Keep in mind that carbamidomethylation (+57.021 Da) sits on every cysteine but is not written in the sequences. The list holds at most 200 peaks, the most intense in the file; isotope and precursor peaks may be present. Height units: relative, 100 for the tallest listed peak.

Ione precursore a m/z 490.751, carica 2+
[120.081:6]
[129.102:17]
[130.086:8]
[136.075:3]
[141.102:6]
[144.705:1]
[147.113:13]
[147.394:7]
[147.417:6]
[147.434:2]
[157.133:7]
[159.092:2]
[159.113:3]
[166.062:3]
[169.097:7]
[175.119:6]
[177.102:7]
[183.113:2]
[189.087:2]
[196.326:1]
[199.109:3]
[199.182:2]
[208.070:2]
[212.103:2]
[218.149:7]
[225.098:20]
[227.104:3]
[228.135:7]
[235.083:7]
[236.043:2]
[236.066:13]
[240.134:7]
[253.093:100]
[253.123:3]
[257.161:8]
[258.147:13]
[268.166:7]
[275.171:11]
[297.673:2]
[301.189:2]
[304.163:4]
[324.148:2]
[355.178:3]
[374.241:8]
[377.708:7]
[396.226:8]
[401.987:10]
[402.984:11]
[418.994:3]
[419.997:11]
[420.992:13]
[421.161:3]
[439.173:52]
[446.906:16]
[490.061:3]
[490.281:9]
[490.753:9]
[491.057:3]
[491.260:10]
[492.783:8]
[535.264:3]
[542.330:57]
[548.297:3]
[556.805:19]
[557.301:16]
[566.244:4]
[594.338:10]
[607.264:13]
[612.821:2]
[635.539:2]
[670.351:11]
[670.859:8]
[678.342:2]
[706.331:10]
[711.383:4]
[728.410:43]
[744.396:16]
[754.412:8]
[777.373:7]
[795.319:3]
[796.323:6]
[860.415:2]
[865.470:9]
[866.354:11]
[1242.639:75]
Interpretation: DHWPAVQK [0.99]
Modified residues: none
Monoisotopic mass: 979.4876 Da
Intensity explained: 52%
Bond coverage: 6 of 7
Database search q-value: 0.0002
Measured neutral mass: 979.487 Da
Order not fixed by the main ion series: P4-A5
Identified fragments: 129.102 y1-18 | 130.086 y1-17 | 141.102 internal PA-28 | 147.113 y1 | 159.092 Imm-W | 169.097 internal PA | 225.098 a2 | 228.135 internal VQ | 235.083 b2-18 | 253.093 b2 | 257.161 y2-18 | 258.147 y2-17 | 268.166 internal PAV | 275.171 y2 | 324.148 internal HW | 355.178 internal WPA | 374.241 y3 | 396.226 internal PAVQ | 421.161 b3-18 | 439.173 b3 | 490.753 precursor^2+ | 542.330 y5 | 607.264 b5 | 706.331 b6 | 711.383 y6-17 | 728.410 y6 | 865.470 y7

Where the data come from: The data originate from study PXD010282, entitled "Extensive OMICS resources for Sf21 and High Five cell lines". The study covers Spodoptera frugiperda and Trichoplusia ni. Experimental condition: strain: High Five; material: cells; extract: tryptic peptides, high pH reversed-phase prefractionated; method: MaxQuant Andromeda peak list, HCD FTMS. The proteins underwent trypsin digestion. Multiply charged fragments may be listed at their singly charged m/z, since the data were charge-deconvoluted.